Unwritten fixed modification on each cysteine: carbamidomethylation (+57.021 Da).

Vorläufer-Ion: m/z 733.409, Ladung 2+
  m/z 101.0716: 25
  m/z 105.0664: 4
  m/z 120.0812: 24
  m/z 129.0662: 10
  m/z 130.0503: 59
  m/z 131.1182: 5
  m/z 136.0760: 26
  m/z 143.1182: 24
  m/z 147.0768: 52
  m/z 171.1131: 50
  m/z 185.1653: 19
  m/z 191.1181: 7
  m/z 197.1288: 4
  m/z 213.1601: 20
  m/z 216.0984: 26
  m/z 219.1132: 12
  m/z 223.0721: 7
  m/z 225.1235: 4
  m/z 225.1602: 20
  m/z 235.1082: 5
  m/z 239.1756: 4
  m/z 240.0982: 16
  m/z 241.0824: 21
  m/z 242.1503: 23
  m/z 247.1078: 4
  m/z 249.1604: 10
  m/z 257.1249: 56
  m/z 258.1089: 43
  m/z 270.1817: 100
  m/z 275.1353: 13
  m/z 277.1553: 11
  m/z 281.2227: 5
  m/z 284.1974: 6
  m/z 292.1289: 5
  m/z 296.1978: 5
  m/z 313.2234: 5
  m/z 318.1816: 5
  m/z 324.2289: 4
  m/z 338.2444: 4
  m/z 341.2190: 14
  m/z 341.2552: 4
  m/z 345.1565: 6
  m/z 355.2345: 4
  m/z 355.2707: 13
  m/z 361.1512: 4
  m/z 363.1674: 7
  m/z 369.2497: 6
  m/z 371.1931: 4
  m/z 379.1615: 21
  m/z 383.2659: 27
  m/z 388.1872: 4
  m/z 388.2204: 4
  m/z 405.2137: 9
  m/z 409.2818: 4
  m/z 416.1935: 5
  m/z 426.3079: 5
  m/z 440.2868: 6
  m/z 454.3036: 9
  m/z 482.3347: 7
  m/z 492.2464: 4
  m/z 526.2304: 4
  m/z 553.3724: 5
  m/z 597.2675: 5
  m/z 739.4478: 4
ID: GLVLVAFSQYLQQ (confidence 0.99)
Calculated monoisotopic mass: 1464.7977 Da | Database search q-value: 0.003 | Source protein: Albumin (ALB, P35747) | Peptide ends: one end was not made by the enzyme
Interpreted peaks:
- 101.0716: immonium Q
- 120.0812: immonium F
- 129.0662: y1-H2O
- 130.0503: y1-NH3
- 136.0760: immonium Y
- 143.1182: a2
- 147.0768: y1
- 171.1131: b2
- 185.1653: internal LV-CO
- 191.1181: internal AF-CO
- 213.1601: internal LV
- 216.0984: internal SQ
- 219.1132: internal AF
- 235.1082: internal FS
- 242.1503: internal LQ
- 249.1604: internal YL-CO
- 257.1249: y2-H2O
- 258.1089: y2-NH3
- 270.1817: b3
- 275.1353: y2
- 277.1553: internal YL
- 284.1974: internal LVA
- 292.1289: internal QY
- 318.1816: internal VAF
- 345.1565: internal FSQ-H2O
- 355.2707: a4
- 361.1512: internal SQY-H2O
- 363.1674: internal FSQ
- 371.1931: y3-NH3
- 379.1615: internal SQY
- 383.2659: b4
- 388.2204: y3
- 405.2137: internal QYL
- 482.3347: b5
- 492.2464: internal SQYL
- 526.2304: internal FSQY
- 553.3724: b6

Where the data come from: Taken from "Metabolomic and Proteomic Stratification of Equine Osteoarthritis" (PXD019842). Sample: Equus caballus. The peptides result from digestion with trypsin. MS instrument: Q Exactive.